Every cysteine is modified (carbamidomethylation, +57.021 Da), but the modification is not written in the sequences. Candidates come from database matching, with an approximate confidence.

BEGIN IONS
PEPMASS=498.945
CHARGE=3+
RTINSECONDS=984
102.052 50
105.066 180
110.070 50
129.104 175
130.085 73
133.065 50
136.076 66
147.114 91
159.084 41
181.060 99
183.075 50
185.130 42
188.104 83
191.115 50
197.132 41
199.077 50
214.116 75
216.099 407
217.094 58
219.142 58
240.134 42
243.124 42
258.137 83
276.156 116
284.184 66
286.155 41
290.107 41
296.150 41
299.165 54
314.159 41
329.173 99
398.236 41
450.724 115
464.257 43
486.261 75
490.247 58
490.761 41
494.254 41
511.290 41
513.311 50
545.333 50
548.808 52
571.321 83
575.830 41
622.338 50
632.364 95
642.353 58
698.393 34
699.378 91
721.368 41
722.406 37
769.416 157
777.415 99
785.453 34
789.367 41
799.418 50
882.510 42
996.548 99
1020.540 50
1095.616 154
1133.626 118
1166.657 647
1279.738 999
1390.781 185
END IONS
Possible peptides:
1) SQLAVNLHEKVEK (0.99)
PTMs: none
Intensity explained: 56%
Backbone bonds with an ion: 9 of 12
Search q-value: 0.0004
Measured neutral mass: 1493.813 Da
Order not fixed by the main ion series: S1-Q2, E9-V11
Ion assignments: y1 (147.114), y2 (276.156), y5 (632.364), y6 (769.416), y7 (882.510), y8 (996.548), y9 (1095.616), y10 (1166.657), y11 (1279.738), b2 (216.099), y1-H2O (129.104), y1-NH3 (130.085), y12-NH3 (1390.781), a2 (188.104), internal LA (185.130), internal EKVE (486.261), immonium H (110.070)

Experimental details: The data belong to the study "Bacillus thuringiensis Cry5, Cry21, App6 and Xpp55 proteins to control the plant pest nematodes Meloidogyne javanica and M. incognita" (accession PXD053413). The sample under study is from Bacillus thuringiensis. The study tested the toxicity of Bacillus thuringiensis crystal proteins (Cry5, Cry21, App6, Xpp55) against the root-knot nematodes Meloidogyne javanica and M. incognita, in vitro and in planta with wild Bt strains. A single proteomic run was acquired, probably to identify the crystal proteins of a Bt strain. The proteins were cleaved with trypsin. Recorded on TripleTOF 6600.